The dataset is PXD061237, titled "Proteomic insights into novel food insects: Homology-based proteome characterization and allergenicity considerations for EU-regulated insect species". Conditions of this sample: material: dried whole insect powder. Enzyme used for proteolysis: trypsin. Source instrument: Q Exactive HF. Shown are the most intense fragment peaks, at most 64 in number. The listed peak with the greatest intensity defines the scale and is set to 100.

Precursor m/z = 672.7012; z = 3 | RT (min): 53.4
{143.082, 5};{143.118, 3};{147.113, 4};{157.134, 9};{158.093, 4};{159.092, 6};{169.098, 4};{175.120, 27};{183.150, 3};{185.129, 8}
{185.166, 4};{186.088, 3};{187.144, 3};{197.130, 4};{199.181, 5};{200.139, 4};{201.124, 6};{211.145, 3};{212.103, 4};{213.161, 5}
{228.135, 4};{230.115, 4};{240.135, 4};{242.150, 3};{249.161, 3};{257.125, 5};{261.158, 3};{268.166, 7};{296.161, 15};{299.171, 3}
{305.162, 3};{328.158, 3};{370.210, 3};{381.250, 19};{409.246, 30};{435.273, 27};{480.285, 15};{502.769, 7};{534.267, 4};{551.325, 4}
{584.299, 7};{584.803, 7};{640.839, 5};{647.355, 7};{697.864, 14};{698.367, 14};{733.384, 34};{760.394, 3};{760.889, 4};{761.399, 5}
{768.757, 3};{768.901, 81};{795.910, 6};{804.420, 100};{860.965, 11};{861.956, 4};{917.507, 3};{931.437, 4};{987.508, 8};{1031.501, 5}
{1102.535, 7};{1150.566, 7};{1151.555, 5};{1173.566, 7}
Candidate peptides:
1. [Gln->pyro-Glu]-QALLAAANLYSNRPDLFR, confident
Mods: cyclisation to pyroglutamate on the N-terminus; Mass error: +11.4 ppm; Matched intensity: 81%; Bond coverage: 12 of 17; Protein match: Transferrin (Tsf, A0A2Z6FI57); Protein positions: 663-680; Stretches of unproven order: Q1-L3, N12-R13, P14-D15, L16-F17
Fragment ions:
m/z 143.08: internal-AA
m/z 157.13: internal-AL-CO
m/z 158.09: y1-NH3+
m/z 175.12: y1+
m/z 185.13: internal-AL
m/z 186.09: internal-AN
m/z 200.14: internal-NL-CO
m/z 228.14: internal-NL
m/z 257.13: internal-AAN
m/z 261.16: internal-LF
m/z 268.17: a3+
m/z 296.16: b3+
m/z 299.17: internal-ANL
m/z 305.16: y2-NH3+
m/z 370.21: internal-AANL
m/z 381.25: a4+
m/z 409.25: b4+
m/z 435.27: y3+
m/z 480.29: b5+
m/z 502.77: y8++
m/z 551.33: b6+
m/z 584.30: y9++
m/z 584.80: y9++ isotope
m/z 640.84: y10++
m/z 647.36: y5+
m/z 697.86: y11++
m/z 698.37: y11++ isotope
m/z 733.38: y12++
m/z 760.39: y13-NH3++
m/z 768.90: y13++
m/z 795.91: y14-NH3++
m/z 804.42: y14++
m/z 860.97: y15++
m/z 917.51: y7+
m/z 987.51: y8-NH3+
m/z 1150.57: y9-NH3+